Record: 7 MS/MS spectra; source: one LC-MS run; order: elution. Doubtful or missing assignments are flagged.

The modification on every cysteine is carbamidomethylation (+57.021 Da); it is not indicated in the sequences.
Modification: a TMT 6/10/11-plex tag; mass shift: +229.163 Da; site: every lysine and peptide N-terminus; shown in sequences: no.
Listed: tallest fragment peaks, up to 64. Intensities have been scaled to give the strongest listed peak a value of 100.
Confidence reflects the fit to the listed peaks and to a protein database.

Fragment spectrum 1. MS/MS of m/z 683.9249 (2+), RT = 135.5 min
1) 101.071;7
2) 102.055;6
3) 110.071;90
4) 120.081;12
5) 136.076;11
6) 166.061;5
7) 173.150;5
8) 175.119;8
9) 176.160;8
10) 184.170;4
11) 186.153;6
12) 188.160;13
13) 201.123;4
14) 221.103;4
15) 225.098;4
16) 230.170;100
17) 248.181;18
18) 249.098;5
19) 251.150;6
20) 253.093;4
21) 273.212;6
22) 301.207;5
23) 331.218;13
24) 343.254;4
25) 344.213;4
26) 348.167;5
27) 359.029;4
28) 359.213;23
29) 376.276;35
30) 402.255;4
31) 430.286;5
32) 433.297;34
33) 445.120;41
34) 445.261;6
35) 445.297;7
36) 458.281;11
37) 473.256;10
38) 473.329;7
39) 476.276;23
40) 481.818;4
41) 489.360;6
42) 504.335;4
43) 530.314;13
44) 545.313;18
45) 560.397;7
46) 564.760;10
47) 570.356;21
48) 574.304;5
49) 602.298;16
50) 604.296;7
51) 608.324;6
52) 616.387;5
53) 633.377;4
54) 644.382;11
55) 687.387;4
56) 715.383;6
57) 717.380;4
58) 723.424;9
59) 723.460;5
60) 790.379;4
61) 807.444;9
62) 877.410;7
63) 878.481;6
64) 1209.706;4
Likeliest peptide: EVSVYALK [0.90]
Neutral mass: 1365.835 Da
Residues the ladder does not order: none
Peaks accounted for:
1) 101.071;7 "unassigned"
2) 102.055;6 "immonium E"
3) 110.071;90 "unassigned"
4) 120.081;12 "unassigned"
5) 136.076;11 "immonium Y"
6) 166.061;5 "unassigned"
7) 173.150;5 "unassigned"
8) 175.119;8 "unassigned"
9) 176.160;8 "unassigned"
10) 184.170;4 "unassigned"
11) 186.153;6 "unassigned"
12) 188.160;13 "unassigned"
13) 201.123;4 "unassigned"
14) 221.103;4 "unassigned"
15) 225.098;4 "unassigned"
16) 230.170;100 "whole tag"
17) 248.181;18 "unassigned"
18) 249.098;5 "unassigned"
19) 251.150;6 "unassigned"
20) 253.093;4 "unassigned"
21) 273.212;6 "unassigned"
22) 301.207;5 "unassigned"
23) 331.218;13 "a1"
24) 343.254;4 "unassigned"
25) 344.213;4 "unassigned"
26) 348.167;5 "unassigned"
27) 359.029;4 "unassigned"
28) 359.213;23 "b1"
29) 376.276;35 "y1"
30) 402.255;4 "unassigned"
31) 430.286;5 "a2"
32) 433.297;34 "unassigned"
33) 445.120;41 "unassigned"
34) 445.261;6 "unassigned"
35) 445.297;7 "unassigned"
36) 458.281;11 "b2"
37) 473.256;10 "unassigned"
38) 473.329;7 "unassigned"
39) 476.276;23 "unassigned"
40) 481.818;4 "unassigned"
41) 489.360;6 "y2"
42) 504.335;4 "unassigned"
43) 530.314;13 "unassigned"
44) 545.313;18 "b3"
45) 560.397;7 "y3"
46) 564.760;10 "unassigned"
47) 570.356;21 "unassigned"
48) 574.304;5 "unassigned"
49) 602.298;16 "unassigned"
50) 604.296;7 "unassigned"
51) 608.324;6 "unassigned"
52) 616.387;5 "a4"
53) 633.377;4 "unassigned"
54) 644.382;11 "b4"
55) 687.387;4 "unassigned"
56) 715.383;6 "unassigned"
57) 717.380;4 "unassigned"
58) 723.424;9 "unassigned"
59) 723.460;5 "y4"
60) 790.379;4 "unassigned"
61) 807.444;9 "b5"
62) 877.410;7 "unassigned"
63) 878.481;6 "b6"
64) 1209.706;4 "unassigned"

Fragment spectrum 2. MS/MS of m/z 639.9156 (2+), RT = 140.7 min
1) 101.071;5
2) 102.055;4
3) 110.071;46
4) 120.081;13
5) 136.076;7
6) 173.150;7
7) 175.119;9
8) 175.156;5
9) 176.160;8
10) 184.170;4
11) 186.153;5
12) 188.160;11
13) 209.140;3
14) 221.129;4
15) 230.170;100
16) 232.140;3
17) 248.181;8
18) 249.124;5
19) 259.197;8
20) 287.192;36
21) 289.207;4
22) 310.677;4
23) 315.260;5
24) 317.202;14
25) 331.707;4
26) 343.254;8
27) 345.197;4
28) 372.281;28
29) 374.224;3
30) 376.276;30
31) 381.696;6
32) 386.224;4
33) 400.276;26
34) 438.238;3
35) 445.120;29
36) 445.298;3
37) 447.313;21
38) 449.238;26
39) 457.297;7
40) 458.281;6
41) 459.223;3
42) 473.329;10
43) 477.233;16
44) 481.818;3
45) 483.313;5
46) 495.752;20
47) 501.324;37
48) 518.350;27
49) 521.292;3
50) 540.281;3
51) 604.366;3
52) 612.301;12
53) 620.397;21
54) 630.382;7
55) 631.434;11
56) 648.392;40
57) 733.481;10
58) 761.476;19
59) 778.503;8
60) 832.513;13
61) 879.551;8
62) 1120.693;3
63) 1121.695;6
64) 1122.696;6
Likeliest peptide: GITFIAAK [0.99]
Neutral mass: 1277.817 Da
Residues the ladder does not order: none
Peaks accounted for:
1) 101.071;5 "unassigned"
2) 102.055;4 "unassigned"
3) 110.071;46 "unassigned"
4) 120.081;13 "immonium F"
5) 136.076;7 "unassigned"
6) 173.150;7 "unassigned"
7) 175.119;9 "unassigned"
8) 175.156;5 "unassigned"
9) 176.160;8 "unassigned"
10) 184.170;4 "unassigned"
11) 186.153;5 "unassigned"
12) 188.160;11 "unassigned"
13) 209.140;3 "unassigned"
14) 221.129;4 "TF-CO internal"
15) 230.170;100 "whole tag"
16) 232.140;3 "unassigned"
17) 248.181;8 "unassigned"
18) 249.124;5 "TF internal"
19) 259.197;8 "a1"
20) 287.192;36 "b1"
21) 289.207;4 "unassigned"
22) 310.677;4 "unassigned"
23) 315.260;5 "unassigned"
24) 317.202;14 "unassigned"
25) 331.707;4 "unassigned"
26) 343.254;8 "unassigned"
27) 345.197;4 "unassigned"
28) 372.281;28 "a2"
29) 374.224;3 "unassigned"
30) 376.276;30 "y1"
31) 381.696;6 "unassigned"
32) 386.224;4 "unassigned"
33) 400.276;26 "b2"
34) 438.238;3 "unassigned"
35) 445.120;29 "unassigned"
36) 445.298;3 "unassigned"
37) 447.313;21 "y2"
38) 449.238;26 "unassigned"
39) 457.297;7 "unassigned"
40) 458.281;6 "unassigned"
41) 459.223;3 "unassigned"
42) 473.329;10 "a3"
43) 477.233;16 "unassigned"
44) 481.818;3 "unassigned"
45) 483.313;5 "b3-H2O"
46) 495.752;20 "unassigned"
47) 501.324;37 "b3"
48) 518.350;27 "y3"
49) 521.292;3 "unassigned"
50) 540.281;3 "unassigned"
51) 604.366;3 "unassigned"
52) 612.301;12 "unassigned"
53) 620.397;21 "a4"
54) 630.382;7 "b4-H2O"
55) 631.434;11 "y4"
56) 648.392;40 "b4"
57) 733.481;10 "a5"
58) 761.476;19 "b5"
59) 778.503;8 "y5"
60) 832.513;13 "b6"
61) 879.551;8 "y6"
62) 1120.693;3 "unassigned"
63) 1121.695;6 "unassigned"
64) 1122.696;6 "unassigned"

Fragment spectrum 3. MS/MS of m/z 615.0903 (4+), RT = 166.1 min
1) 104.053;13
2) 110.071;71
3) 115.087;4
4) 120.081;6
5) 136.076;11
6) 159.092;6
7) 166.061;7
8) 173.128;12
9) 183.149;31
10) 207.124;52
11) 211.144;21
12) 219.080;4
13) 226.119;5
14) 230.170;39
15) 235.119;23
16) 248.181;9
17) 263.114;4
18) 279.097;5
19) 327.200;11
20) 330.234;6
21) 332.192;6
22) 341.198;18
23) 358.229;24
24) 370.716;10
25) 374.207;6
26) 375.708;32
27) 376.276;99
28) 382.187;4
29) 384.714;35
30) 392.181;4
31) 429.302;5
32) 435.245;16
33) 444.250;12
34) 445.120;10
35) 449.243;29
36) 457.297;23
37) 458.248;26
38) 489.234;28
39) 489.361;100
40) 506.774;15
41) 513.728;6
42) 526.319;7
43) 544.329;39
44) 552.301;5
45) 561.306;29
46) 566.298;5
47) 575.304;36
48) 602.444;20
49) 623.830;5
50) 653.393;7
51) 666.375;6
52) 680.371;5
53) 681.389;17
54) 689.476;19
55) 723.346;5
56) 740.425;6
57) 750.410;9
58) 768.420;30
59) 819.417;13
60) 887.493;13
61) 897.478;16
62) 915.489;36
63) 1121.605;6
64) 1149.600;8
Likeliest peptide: QVSHSFPHPLYDMSLLK [0.99]
Neutral mass: 2456.332 Da
Residues the ladder does not order: Y11-D12
Peaks accounted for:
1) 104.053;13 "immonium M"
2) 110.071;71 "immonium H"
3) 115.087;4 "unassigned"
4) 120.081;6 "immonium F"
5) 136.076;11 "immonium Y"
6) 159.092;6 "unassigned"
7) 166.061;7 "unassigned"
8) 173.128;12 "unassigned"
9) 183.149;31 "PL-CO internal"
10) 207.124;52 "PH-CO internal"
11) 211.144;21 "PL internal"
12) 219.080;4 "MS internal"
13) 226.119;5 "unassigned"
14) 230.170;39 "whole tag"
15) 235.119;23 "PH internal"
16) 248.181;9 "unassigned"
17) 263.114;4 "unassigned"
18) 279.097;5 "YD internal"
19) 327.200;11 "unassigned"
20) 330.234;6 "a1"
21) 332.192;6 "b4-H2O^2"
22) 341.198;18 "b4^2"
23) 358.229;24 "b1"
24) 370.716;10 "unassigned"
25) 374.207;6 "PLY internal"
26) 375.708;32 "b5-H2O^2"
27) 376.276;99 "y1"
28) 382.187;4 "FPH internal"
29) 384.714;35 "b5^2"
30) 392.181;4 "LYD internal"
31) 429.302;5 "a2"
32) 435.245;16 "unassigned"
33) 444.250;12 "unassigned"
34) 445.120;10 "unassigned"
35) 449.243;29 "b6-H2O^2"
36) 457.297;23 "b2"
37) 458.248;26 "b6^2"
38) 489.234;28 "PLYD internal"
39) 489.361;100 "y2"
40) 506.774;15 "b7^2"
41) 513.728;6 "unassigned"
42) 526.319;7 "b3-H2O"
43) 544.329;39 "b3"
44) 552.301;5 "unassigned"
45) 561.306;29 "unassigned"
46) 566.298;5 "b8-H2O^2"
47) 575.304;36 "b8^2"
48) 602.444;20 "y3"
49) 623.830;5 "b9^2"
50) 653.393;7 "a4"
51) 666.375;6 "unassigned"
52) 680.371;5 "b10^2"
53) 681.389;17 "b4"
54) 689.476;19 "y4"
55) 723.346;5 "PHPLYD internal"
56) 740.425;6 "a5"
57) 750.410;9 "b5-H2O"
58) 768.420;30 "b5"
59) 819.417;13 "b12^2"
60) 887.493;13 "a6"
61) 897.478;16 "b6-H2O"
62) 915.489;36 "b6"
63) 1121.605;6 "a8"
64) 1149.600;8 "b8"

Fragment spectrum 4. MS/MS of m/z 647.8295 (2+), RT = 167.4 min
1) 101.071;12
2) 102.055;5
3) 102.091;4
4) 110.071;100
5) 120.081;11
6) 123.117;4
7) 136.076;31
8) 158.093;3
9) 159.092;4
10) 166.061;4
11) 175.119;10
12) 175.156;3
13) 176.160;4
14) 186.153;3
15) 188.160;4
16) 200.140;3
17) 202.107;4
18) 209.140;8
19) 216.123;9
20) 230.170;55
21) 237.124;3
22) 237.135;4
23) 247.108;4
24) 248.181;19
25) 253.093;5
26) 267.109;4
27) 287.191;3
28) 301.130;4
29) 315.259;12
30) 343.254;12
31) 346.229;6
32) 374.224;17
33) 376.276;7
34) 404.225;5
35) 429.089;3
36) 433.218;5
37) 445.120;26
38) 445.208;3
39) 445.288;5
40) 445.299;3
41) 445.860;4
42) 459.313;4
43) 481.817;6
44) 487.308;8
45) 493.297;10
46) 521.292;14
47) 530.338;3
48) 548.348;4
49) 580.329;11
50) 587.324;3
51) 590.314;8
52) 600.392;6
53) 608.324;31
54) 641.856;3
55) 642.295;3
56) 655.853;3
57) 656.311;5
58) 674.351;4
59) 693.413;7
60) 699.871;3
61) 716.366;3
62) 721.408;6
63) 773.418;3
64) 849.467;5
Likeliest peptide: GSFSIQYTY [0.95]
Neutral mass: 1293.644 Da
Residues the ladder does not order: Y7-Y9
Peaks accounted for:
1) 101.071;12 "immonium Q"
2) 102.055;5 "unassigned"
3) 102.091;4 "unassigned"
4) 110.071;100 "unassigned"
5) 120.081;11 "immonium F"
6) 123.117;4 "unassigned"
7) 136.076;31 "immonium Y"
8) 158.093;3 "unassigned"
9) 159.092;4 "unassigned"
10) 166.061;4 "unassigned"
11) 175.119;10 "unassigned"
12) 175.156;3 "unassigned"
13) 176.160;4 "unassigned"
14) 186.153;3 "unassigned"
15) 188.160;4 "unassigned"
16) 200.140;3 "unassigned"
17) 202.107;4 "unassigned"
18) 209.140;8 "unassigned"
19) 216.123;9 "unassigned"
20) 230.170;55 "whole tag"
21) 237.124;3 "unassigned"
22) 237.135;4 "unassigned"
23) 247.108;4 "unassigned"
24) 248.181;19 "unassigned"
25) 253.093;5 "unassigned"
26) 267.109;4 "unassigned"
27) 287.191;3 "b1"
28) 301.130;4 "unassigned"
29) 315.259;12 "unassigned"
30) 343.254;12 "unassigned"
31) 346.229;6 "a2"
32) 374.224;17 "b2"
33) 376.276;7 "unassigned"
34) 404.225;5 "unassigned"
35) 429.089;3 "unassigned"
36) 433.218;5 "unassigned"
37) 445.120;26 "unassigned"
38) 445.208;3 "unassigned"
39) 445.288;5 "unassigned"
40) 445.299;3 "unassigned"
41) 445.860;4 "unassigned"
42) 459.313;4 "unassigned"
43) 481.817;6 "unassigned"
44) 487.308;8 "unassigned"
45) 493.297;10 "a3"
46) 521.292;14 "b3"
47) 530.338;3 "unassigned"
48) 548.348;4 "unassigned"
49) 580.329;11 "a4"
50) 587.324;3 "unassigned"
51) 590.314;8 "b4-H2O"
52) 600.392;6 "unassigned"
53) 608.324;31 "b4"
54) 641.856;3 "unassigned"
55) 642.295;3 "unassigned"
56) 655.853;3 "unassigned"
57) 656.311;5 "unassigned"
58) 674.351;4 "unassigned"
59) 693.413;7 "a5"
60) 699.871;3 "unassigned"
61) 716.366;3 "unassigned"
62) 721.408;6 "b5"
63) 773.418;3 "unassigned"
64) 849.467;5 "b6"

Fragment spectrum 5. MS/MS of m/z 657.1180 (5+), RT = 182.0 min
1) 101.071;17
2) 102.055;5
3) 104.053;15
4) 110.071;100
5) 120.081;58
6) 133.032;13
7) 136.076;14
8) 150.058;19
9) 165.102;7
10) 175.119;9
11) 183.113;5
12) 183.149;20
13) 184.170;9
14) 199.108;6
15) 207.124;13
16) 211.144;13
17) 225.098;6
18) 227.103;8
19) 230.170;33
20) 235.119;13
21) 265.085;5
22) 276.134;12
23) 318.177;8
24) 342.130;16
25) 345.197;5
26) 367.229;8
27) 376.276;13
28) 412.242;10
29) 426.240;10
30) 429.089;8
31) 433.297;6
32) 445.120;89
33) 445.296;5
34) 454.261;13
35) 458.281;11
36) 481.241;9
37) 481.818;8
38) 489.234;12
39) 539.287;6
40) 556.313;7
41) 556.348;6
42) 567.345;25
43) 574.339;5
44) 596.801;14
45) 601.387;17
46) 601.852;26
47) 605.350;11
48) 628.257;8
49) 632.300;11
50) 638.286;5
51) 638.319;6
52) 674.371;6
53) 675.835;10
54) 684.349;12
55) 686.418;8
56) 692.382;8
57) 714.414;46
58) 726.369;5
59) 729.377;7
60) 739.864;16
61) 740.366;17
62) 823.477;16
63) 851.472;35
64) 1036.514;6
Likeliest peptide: HSLFHPEDTGQVFQVSHSFPHPLYDM [0.90]
Neutral mass: 3280.554 Da
Residues the ladder does not order: P6-E7, T9-G10, V12-H21, P22-Y24
Peaks accounted for:
1) 101.071;17 "immonium Q"
2) 102.055;5 "immonium E"
3) 104.053;15 "immonium M"
4) 110.071;100 "immonium H"
5) 120.081;58 "immonium F"
6) 133.032;13 "unassigned"
7) 136.076;14 "immonium Y"
8) 150.058;19 "y1"
9) 165.102;7 "unassigned"
10) 175.119;9 "unassigned"
11) 183.113;5 "unassigned"
12) 183.149;20 "PL-CO internal"
13) 184.170;9 "unassigned"
14) 199.108;6 "PE-CO internal"
15) 207.124;13 "HP-CO internal"
16) 211.144;13 "PL internal"
17) 225.098;6 "SH internal"
18) 227.103;8 "PE internal"
19) 230.170;33 "whole tag"
20) 235.119;13 "HP internal"
21) 265.085;5 "y2"
22) 276.134;12 "FQ internal"
23) 318.177;8 "unassigned"
24) 342.130;16 "PED internal"
25) 345.197;5 "unassigned"
26) 367.229;8 "b1"
27) 376.276;13 "unassigned"
28) 412.242;10 "unassigned"
29) 426.240;10 "b5^2"
30) 429.089;8 "unassigned"
31) 433.297;6 "unassigned"
32) 445.120;89 "unassigned"
33) 445.296;5 "unassigned"
34) 454.261;13 "b2"
35) 458.281;11 "unassigned"
36) 481.241;9 "unassigned"
37) 481.818;8 "unassigned"
38) 489.234;12 "PLYD internal"
39) 539.287;6 "b7^2"
40) 556.313;7 "unassigned"
41) 556.348;6 "unassigned"
42) 567.345;25 "b3"
43) 574.339;5 "unassigned"
44) 596.801;14 "b8^2"
45) 601.387;17 "unassigned"
46) 601.852;26 "unassigned"
47) 605.350;11 "unassigned"
48) 628.257;8 "PEDTGQ internal"
49) 632.300;11 "unassigned"
50) 638.286;5 "y5"
51) 638.319;6 "b9-H2O^2"
52) 674.371;6 "unassigned"
53) 675.835;10 "b10^2"
54) 684.349;12 "unassigned"
55) 686.418;8 "a4"
56) 692.382;8 "unassigned"
57) 714.414;46 "b4"
58) 726.369;5 "unassigned"
59) 729.377;7 "unassigned"
60) 739.864;16 "b11^2"
61) 740.366;17 "b11^2 iso1"
62) 823.477;16 "a5"
63) 851.472;35 "b5"
64) 1036.514;6 "unassigned"

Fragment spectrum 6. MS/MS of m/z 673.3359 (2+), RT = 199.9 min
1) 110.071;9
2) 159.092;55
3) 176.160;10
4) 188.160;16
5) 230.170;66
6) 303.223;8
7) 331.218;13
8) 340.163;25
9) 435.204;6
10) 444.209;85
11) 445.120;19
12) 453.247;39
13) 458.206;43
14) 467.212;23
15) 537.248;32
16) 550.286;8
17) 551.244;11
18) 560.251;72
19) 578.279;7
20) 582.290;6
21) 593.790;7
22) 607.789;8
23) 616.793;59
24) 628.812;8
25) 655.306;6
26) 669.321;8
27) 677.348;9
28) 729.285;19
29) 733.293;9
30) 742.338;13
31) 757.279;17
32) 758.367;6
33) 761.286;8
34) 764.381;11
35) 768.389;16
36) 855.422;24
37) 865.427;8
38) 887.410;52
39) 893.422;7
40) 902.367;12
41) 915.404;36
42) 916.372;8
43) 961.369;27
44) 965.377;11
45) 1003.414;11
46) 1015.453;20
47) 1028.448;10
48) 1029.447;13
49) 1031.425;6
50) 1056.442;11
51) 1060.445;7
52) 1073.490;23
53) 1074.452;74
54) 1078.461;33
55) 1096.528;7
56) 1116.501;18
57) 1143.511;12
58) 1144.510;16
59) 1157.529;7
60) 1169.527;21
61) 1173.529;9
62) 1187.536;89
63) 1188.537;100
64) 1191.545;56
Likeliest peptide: TCSVSEWII and a sodium ion in place of a proton (+21.982 Da), position not fixed by the fragments [0.40]; something else [0.60]
Neutral mass: 1344.657 Da
Peaks accounted for:
1) 110.071;9 "unassigned"
2) 159.092;55 "immonium W"
3) 176.160;10 "unassigned"
4) 188.160;16 "unassigned"
5) 230.170;66 "whole tag"
6) 303.223;8 "a1"
7) 331.218;13 "b1"
8) 340.163;25 "unassigned"
9) 435.204;6 "unassigned"
10) 444.209;85 "unassigned"
11) 445.120;19 "unassigned"
12) 453.247;39 "unassigned"
13) 458.206;43 "unassigned"
14) 467.212;23 "unassigned"
15) 537.248;32 "unassigned"
16) 550.286;8 "a3"
17) 551.244;11 "unassigned"
18) 560.251;72 "unassigned"
19) 578.279;7 "b3"
20) 582.290;6 "y4"
21) 593.790;7 "unassigned"
22) 607.789;8 "unassigned"
23) 616.793;59 "unassigned"
24) 628.812;8 "unassigned"
25) 655.306;6 "unassigned"
26) 669.321;8 "y5"
27) 677.348;9 "b4"
28) 729.285;19 "unassigned"
29) 733.293;9 "unassigned"
30) 742.338;13 "unassigned"
31) 757.279;17 "unassigned"
32) 758.367;6 "unassigned"
33) 761.286;8 "unassigned"
34) 764.381;11 "b5"
35) 768.389;16 "y6"
36) 855.422;24 "y7"
37) 865.427;8 "unassigned"
38) 887.410;52 "a6"
39) 893.422;7 "unassigned"
40) 902.367;12 "unassigned"
41) 915.404;36 "b6"
42) 916.372;8 "unassigned"
43) 961.369;27 "unassigned"
44) 965.377;11 "unassigned"
45) 1003.414;11 "unassigned"
46) 1015.453;20 "y8"
47) 1028.448;10 "unassigned"
48) 1029.447;13 "unassigned"
49) 1031.425;6 "unassigned"
50) 1056.442;11 "unassigned"
51) 1060.445;7 "unassigned"
52) 1073.490;23 "unassigned"
53) 1074.452;74 "unassigned"
54) 1078.461;33 "unassigned"
55) 1096.528;7 "unassigned"
56) 1116.501;18 "unassigned"
57) 1143.511;12 "unassigned"
58) 1144.510;16 "unassigned"
59) 1157.529;7 "unassigned"
60) 1169.527;21 "unassigned"
61) 1173.529;9 "unassigned"
62) 1187.536;89 "unassigned"
63) 1188.537;100 "unassigned"
64) 1191.545;56 "unassigned"

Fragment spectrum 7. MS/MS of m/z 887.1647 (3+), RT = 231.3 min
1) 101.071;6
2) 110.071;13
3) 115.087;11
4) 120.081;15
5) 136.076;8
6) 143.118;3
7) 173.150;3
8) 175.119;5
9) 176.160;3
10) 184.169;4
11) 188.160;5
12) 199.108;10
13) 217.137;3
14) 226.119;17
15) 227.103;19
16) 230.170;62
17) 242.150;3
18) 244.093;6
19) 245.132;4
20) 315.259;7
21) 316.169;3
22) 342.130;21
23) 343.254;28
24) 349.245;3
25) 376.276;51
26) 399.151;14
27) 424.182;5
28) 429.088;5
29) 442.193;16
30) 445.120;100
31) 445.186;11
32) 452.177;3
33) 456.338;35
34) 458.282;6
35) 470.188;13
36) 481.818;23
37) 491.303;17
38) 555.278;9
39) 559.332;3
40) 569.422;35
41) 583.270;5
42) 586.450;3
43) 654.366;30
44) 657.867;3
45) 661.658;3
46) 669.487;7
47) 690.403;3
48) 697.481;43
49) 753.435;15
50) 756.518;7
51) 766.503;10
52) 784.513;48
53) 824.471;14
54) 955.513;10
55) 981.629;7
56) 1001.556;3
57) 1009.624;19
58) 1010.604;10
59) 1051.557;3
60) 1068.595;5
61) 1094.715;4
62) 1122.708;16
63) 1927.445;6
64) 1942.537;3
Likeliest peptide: ILLQSPQLPEDGALMAVYDK [0.99]
Neutral mass: 2658.472 Da
Residues the ladder does not order: P6-Q7, P9-A13
Peaks accounted for:
1) 101.071;6 "immonium Q"
2) 110.071;13 "unassigned"
3) 115.087;11 "unassigned"
4) 120.081;15 "unassigned"
5) 136.076;8 "immonium Y"
6) 143.118;3 "unassigned"
7) 173.150;3 "unassigned"
8) 175.119;5 "unassigned"
9) 176.160;3 "unassigned"
10) 184.169;4 "unassigned"
11) 188.160;5 "unassigned"
12) 199.108;10 "PE-CO internal"
13) 217.137;3 "LM-CO internal"
14) 226.119;17 "PQ internal"
15) 227.103;19 "PE internal"
16) 230.170;62 "whole tag"
17) 242.150;3 "LQ internal"
18) 244.093;6 "DGA internal"
19) 245.132;4 "LM internal"
20) 315.259;7 "a1"
21) 316.169;3 "ALM internal"
22) 342.130;21 "PED internal"
23) 343.254;28 "b1"
24) 349.245;3 "unassigned"
25) 376.276;51 "y1"
26) 399.151;14 "PEDG internal"
27) 424.182;5 "unassigned"
28) 429.088;5 "unassigned"
29) 442.193;16 "unassigned"
30) 445.120;100 "unassigned"
31) 445.186;11 "unassigned"
32) 452.177;3 "unassigned"
33) 456.338;35 "b2"
34) 458.282;6 "unassigned"
35) 470.188;13 "PEDGA internal"
36) 481.818;23 "unassigned"
37) 491.303;17 "y2"
38) 555.278;9 "unassigned"
39) 559.332;3 "unassigned"
40) 569.422;35 "b3"
41) 583.270;5 "PEDGAL internal"
42) 586.450;3 "unassigned"
43) 654.366;30 "y3"
44) 657.867;3 "unassigned"
45) 661.658;3 "unassigned"
46) 669.487;7 "a4"
47) 690.403;3 "unassigned"
48) 697.481;43 "b4"
49) 753.435;15 "y4"
50) 756.518;7 "a5"
51) 766.503;10 "b5-H2O"
52) 784.513;48 "b5"
53) 824.471;14 "y5"
54) 955.513;10 "y6"
55) 981.629;7 "a7"
56) 1001.556;3 "unassigned"
57) 1009.624;19 "b7"
58) 1010.604;10 "unassigned"
59) 1051.557;3 "unassigned"
60) 1068.595;5 "y7"
61) 1094.715;4 "a8"
62) 1122.708;16 "b8"
63) 1927.445;6 "unassigned"
64) 1942.537;3 "unassigned"

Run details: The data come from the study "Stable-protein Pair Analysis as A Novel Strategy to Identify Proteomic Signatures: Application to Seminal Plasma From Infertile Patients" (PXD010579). The sample was prepared from Homo sapiens. The study sought seminal plasma proteome signatures of infertile men grouped by semen parameters (normozoospermic, asthenozoospermic, oligozoospermic, azoospermic; 4 each). It used TMT 10-plex quantification in two multiplex pools, each with 8 patient samples plus a pooled internal control, and analysed stable-protein pairs. The single deposited run is one multiplexed pool mixing several patient groups. The sample: material: seminal plasma. For digestion, trypsin was used. Precursors were fragmented using HCD; instrument: LTQ Orbitrap Velos.